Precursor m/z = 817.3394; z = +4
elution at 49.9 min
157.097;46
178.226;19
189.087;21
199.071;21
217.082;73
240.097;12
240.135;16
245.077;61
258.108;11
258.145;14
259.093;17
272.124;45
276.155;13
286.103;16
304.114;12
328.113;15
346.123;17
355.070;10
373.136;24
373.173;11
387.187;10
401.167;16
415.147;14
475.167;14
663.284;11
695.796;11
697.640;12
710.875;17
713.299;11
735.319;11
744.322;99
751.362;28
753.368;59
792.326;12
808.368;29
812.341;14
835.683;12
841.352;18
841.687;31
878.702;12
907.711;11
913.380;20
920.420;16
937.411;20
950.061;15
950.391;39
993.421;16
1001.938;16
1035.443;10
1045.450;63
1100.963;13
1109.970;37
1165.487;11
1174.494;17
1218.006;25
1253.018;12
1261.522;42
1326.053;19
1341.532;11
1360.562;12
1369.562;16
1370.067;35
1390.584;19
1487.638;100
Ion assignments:
157.097: b2
189.087: int SE-CO
199.071: int SE-H2O
217.082: int SE
240.097: int EQ-H2O
245.077: int DE
258.108: int EQ
258.145: y2-H2O
259.093: int EE
272.124: b3
276.155: y2
286.103: int SES-H2O
304.114: int SES
328.113: int SEE-H2O
346.123: int SEE
373.136: int DEQ
373.173: a4
387.187: y3-H2O
401.167: b4
475.167: int EESE
663.284: y5
695.796: y11²⁺
735.319: y12-H2O²⁺
744.322: y12²⁺
792.326: y6
808.368: y13²⁺
812.341: y20³⁺
841.352: y21³⁺
841.687: y21³⁺ M+1
913.380: y23³⁺
920.420: y7
937.411: y15²⁺
993.421: y16-NH3²⁺
1001.938: y16²⁺
1035.443: y8
1045.450: y17²⁺
1100.963: y18-H2O²⁺
1109.970: y18²⁺
1165.487: y19-H2O²⁺
1174.494: y19²⁺
1218.006: y20²⁺
1253.018: y21-NH3²⁺
1261.522: y21²⁺
1326.053: y22²⁺
1360.562: y23-H2O²⁺
1369.562: y23²⁺
1370.067: y23²⁺ M+1
1390.584: y11
1487.638: y12
Leading candidate: GVDEQSESSEESEEEKPPEEDKEEEEEK
Reliability: confident, 99%
Formula: C130H200N32O66
Monoisotopic mass: 3265.3277 Da
Precursor error: +0.2 ppm
Share of listed intensity explained: 81%
Bond coverage: 20 of 27
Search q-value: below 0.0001
Protein: General transcription factor IIF subunit 1 (Gtf2f1, Q3THK3)
Protein's organism: Mus musculus
Observed mass: 3265.328 Da

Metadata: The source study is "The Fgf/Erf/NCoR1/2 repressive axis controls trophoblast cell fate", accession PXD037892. Taxon: Mus musculus. Sample conditions: strain: TSGFP trophoblast stem cell line; material: trophoblast stem cells; genotype: Tbl1x-3xFlag overexpression; treatment: PD0325901; dose: 3 µM; extract: anti-FLAG co-immunoprecipitation of nuclear extract, on-bead digest; method: Orbitrap Fusion Lumos. The digestion used trypsin. Fragmentation by HCD.